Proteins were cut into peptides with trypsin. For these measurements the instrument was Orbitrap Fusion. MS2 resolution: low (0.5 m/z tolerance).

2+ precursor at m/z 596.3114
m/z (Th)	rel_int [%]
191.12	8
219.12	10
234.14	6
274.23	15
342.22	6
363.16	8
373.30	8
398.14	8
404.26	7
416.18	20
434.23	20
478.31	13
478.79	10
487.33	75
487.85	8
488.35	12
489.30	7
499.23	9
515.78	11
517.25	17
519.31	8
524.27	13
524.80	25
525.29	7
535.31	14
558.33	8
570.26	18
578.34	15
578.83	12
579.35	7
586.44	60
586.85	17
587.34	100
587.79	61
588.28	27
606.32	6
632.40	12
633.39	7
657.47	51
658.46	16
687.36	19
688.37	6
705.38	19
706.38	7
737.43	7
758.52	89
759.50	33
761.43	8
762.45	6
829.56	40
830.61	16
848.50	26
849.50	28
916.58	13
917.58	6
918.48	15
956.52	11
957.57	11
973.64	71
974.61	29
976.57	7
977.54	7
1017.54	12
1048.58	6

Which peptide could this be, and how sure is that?
SMGSATAVNVVR, probability 99%

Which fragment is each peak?
m/z 191.12: a_2
m/z 219.12: b_2
m/z 274.23: y_2
m/z 363.16: b_4
m/z 373.30: y_3
m/z 416.18: b_5-H2O
m/z 434.23: b_5
m/z 487.33: y_4
m/z 517.25: b_6-H2O
m/z 535.31: b_6
m/z 578.34: a_7
m/z 586.44: y_5
m/z 587.34: prec-H2O²⁺
m/z 606.32: b_7
m/z 657.47: y_6
m/z 658.46: y_6 iso1
m/z 687.36: b_8-H2O
m/z 705.38: b_8
m/z 706.38: b_8 iso1
m/z 758.52: y_7
m/z 759.50: y_7 iso1
m/z 829.56: y_8
m/z 830.61: y_8 iso1
m/z 916.58: y_9
m/z 917.58: y_9 iso1
m/z 918.48: b_10
m/z 973.64: y_10
m/z 974.61: y_10 iso1
m/z 1017.54: b_11